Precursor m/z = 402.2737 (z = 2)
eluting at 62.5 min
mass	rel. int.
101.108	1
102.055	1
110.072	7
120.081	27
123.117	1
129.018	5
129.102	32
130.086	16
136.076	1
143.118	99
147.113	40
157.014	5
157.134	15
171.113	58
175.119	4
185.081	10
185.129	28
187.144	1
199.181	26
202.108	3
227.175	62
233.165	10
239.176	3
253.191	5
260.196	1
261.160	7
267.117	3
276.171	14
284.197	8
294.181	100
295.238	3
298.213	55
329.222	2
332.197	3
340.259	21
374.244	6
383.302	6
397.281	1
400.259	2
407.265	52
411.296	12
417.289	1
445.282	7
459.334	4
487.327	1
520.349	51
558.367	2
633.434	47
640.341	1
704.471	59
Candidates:
#1 GIILIFK, probability 50%
#2 GLLLLFK, probability 50%
Fragment annotation (top candidate): 294.181 y2; 143.118 a2; 227.175 int(II); 171.113 b2; 407.265 y3; 520.349 y4; 633.434 y5; 147.113 y1; 129.102 y1-18; 120.081 imm. F; 199.181 int(II-28); 340.259 int(IIL); 130.086 y1-17; 276.171 y2-18; 233.165 int(IF-28); 284.197 b3; 261.160 int(IF); 374.244 int(LIF); 487.327 int(ILIF); 101.108 imm. K; 397.281 b4

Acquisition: The sample comes from Drosophila melanogaster. The digestion used trypsin. Acquisition details: instrument Q Exactive, fragmentation HCD.